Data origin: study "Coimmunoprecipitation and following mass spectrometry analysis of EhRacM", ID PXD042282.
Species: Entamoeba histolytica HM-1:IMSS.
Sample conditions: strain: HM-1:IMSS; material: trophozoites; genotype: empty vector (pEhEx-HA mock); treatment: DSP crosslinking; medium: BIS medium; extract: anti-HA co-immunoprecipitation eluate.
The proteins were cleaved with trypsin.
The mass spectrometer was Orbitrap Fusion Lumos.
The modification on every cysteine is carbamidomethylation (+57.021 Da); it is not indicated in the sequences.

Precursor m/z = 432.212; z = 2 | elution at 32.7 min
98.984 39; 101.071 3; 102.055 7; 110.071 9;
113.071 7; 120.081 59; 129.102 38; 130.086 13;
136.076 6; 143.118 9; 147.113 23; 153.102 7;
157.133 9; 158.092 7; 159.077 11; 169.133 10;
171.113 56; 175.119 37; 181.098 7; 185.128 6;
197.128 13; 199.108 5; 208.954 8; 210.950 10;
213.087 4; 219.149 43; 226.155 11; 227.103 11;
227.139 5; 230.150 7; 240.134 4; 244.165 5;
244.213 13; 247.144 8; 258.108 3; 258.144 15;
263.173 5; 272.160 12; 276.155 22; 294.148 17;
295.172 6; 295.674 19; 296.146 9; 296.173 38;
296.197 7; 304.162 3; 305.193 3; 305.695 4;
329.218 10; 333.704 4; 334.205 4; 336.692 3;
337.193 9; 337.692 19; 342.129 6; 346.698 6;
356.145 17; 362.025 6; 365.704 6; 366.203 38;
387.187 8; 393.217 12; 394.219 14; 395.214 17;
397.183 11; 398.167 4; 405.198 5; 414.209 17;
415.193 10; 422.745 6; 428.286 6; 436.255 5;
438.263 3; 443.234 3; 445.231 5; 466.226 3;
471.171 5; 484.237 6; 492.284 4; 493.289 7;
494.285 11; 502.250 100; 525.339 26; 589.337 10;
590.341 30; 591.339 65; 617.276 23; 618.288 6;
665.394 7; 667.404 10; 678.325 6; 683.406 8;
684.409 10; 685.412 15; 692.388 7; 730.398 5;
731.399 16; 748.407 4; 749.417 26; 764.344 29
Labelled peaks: {"y1+ +K": 147.113, "y2+ +E": 276.155, "y3+ +E": 405.198, "y4+ +P": 502.250, "y5+ +D": 617.276, "y6+ +F": 764.344, "b2+ +VF": 247.144, "y1-H2O+": 129.102, "y1-NH3+": 130.086, "y2-H2O+": 258.144, "y3-H2O+": 387.187, "y4-H2O+": 484.237, "a2+": 219.149, "internal-DPE": 342.129, "internal-PEE": 356.145, "internal-DPEE": 471.171, "immonium E": 102.055, "immonium F": 120.081}
Peptide matches:
1. VFDPEEK | 99%
Theoretical neutral mass: 862.4072 Da
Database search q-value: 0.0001
Protein match: Calmodulin, putative (EHI_023500, C4LUQ9)
Organism: Entamoeba histolytica
Residues whose order the peaks leave open: none
Another precursor seems to contribute: IGTPVVM(+15.99)K, 2+, precursor 430.75. Ions: b2+ 171.113, b3+ 272.160, y2+ 294.148, y3+ 393.217, y4+ 492.284, y5+ 589.337